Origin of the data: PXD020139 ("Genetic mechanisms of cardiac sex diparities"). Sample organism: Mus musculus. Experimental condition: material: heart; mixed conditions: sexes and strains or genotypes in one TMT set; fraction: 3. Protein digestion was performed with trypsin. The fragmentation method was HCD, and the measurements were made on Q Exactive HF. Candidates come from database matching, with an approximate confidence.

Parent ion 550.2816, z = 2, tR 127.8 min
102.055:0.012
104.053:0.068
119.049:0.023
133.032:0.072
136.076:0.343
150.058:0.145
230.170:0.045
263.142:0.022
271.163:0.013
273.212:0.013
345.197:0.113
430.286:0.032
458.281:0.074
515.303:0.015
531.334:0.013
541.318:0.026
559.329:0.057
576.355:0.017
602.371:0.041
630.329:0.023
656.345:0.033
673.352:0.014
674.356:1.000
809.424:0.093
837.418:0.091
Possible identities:
1. [TMT6plex]-DLTDYLM	0.99
Modified residues: a TMT 6/10/11-plex tag on the N-terminus; Chemical formula: C46[13C]4H79N8[15N]O16S; Calculated mass: 1098.5470 Da; Cleavage: one end was not made by the enzyme; Stretches of unproven order: none
Ion assignments: 104.053 imm(M), 136.076 imm(Y), 150.058 y1, 230.170 cleaved tag, 263.142 y2, 345.197 b1, 430.286 a2, 458.281 b2, 531.334 a3, 541.318 b3-H2O, 559.329 b3, 656.345 b4-H2O, 674.356 b4, 809.424 a5, 837.418 b5